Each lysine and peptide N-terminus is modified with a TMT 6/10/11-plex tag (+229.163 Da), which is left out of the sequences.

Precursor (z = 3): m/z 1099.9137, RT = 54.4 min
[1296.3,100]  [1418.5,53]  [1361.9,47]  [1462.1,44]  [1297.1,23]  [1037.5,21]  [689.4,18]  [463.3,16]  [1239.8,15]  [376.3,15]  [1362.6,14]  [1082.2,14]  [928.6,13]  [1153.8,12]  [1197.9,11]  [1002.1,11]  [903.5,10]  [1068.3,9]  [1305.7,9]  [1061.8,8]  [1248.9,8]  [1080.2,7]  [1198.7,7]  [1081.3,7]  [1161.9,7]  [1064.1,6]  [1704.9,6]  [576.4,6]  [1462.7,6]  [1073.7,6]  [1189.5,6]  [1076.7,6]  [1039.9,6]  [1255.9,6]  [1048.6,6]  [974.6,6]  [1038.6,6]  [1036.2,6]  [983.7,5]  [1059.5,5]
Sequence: VDLTQVM[Oxidation]DDEVFM[Oxidation]AFASYATIILSK
Confidence: 90%
Mods: oxidation on M7 and oxidation on M13
Formula: C143[13C]8H239N29[15N]2O46S2
Calculated mass: 3296.6966 Da
Explained intensity: 71%
Protein: Microsomal glutathione S-transferase 1 (MGST1, P10620)
Protein's organism: Homo sapiens
Peaks accounted for: y1 at 376.3 | y2 at 463.3 | y3 at 576.4 | y4 at 689.4 | y6 at 903.5 | y7 at 974.6 | b14^2 at 928.6 | b15^2 at 1002.1 | b16^2 at 1037.5 | b19^2 at 1197.9 | b22^2 at 1361.9 | b23^2 at 1418.5 | b24^2 at 1462.1 | b18-H2O^2 at 1153.8 | b20-H2O^2 at 1239.8 | b21-H2O^2 at 1296.3 | a11 at 1462.7 | y22-NH3^2 or y22-H2O^2 at 1362.6

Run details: Material from Homo sapiens was analysed. The digest was prepared with trypsin. Mass spectrometer Orbitrap Fusion Lumos, fragmentation CID. MS2 resolution: low (0.5 m/z tolerance).